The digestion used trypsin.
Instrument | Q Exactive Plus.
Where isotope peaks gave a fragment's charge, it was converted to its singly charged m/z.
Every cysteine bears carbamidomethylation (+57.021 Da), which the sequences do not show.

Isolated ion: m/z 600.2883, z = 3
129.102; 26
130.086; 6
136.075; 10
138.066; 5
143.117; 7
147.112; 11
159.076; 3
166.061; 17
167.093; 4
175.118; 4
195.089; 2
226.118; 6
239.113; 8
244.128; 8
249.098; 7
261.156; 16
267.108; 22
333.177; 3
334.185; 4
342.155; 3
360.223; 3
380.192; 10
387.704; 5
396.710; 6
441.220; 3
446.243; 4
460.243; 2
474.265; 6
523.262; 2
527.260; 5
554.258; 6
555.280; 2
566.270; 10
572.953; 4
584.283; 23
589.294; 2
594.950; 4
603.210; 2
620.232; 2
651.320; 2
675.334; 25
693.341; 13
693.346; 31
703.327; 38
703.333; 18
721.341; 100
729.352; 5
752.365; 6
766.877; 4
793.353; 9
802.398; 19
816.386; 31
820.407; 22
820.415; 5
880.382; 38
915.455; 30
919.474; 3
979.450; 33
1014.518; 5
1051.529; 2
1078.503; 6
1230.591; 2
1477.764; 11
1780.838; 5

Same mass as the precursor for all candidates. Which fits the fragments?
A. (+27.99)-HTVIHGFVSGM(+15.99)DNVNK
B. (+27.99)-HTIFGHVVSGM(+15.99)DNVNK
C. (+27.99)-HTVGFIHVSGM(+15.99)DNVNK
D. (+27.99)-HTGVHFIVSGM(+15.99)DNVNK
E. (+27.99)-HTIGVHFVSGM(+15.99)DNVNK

(B)
Matching b and y ions: 14 for A, 18 for B, 14 for C, 14 for D and 15 for E.

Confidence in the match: strong, 85%
Interpreted peaks: 147.112 (y1+); 261.156 (y2+); 360.223 (y3+); 474.265 (y4+); 589.294 (y5+); 793.353 (y7+); 880.382 (y8+); 979.450 (y9+); 766.877 (y14++); 166.061 (b1+); 267.108 (b2+); 380.192 (b3+); 527.260 (b4+); 584.283 (b5+); 721.341 (b6+); 820.407 (b7+); 919.474 (b8+); 460.243 (b8++); 129.102 (y1-H2O+); 130.086 (y1-NH3+); 244.128 (y2-NH3+); 729.352 (y7-CH4SO+); 816.386 (y8-CH4SO+); 915.455 (y9-CH4SO+); 1014.518 (y10-CH4SO+); 249.098 (b2-H2O+); 566.270 (b5-H2O+); 703.333 (b6-H2O+); 802.398 (b7-H2O+); 523.262 (b10-H2O++); 138.066 (a1+); 239.113 (a2+); 693.346 (a6+); 167.093 (int. GH-CO); 195.089 (int. GH); 342.155 (int. FGH)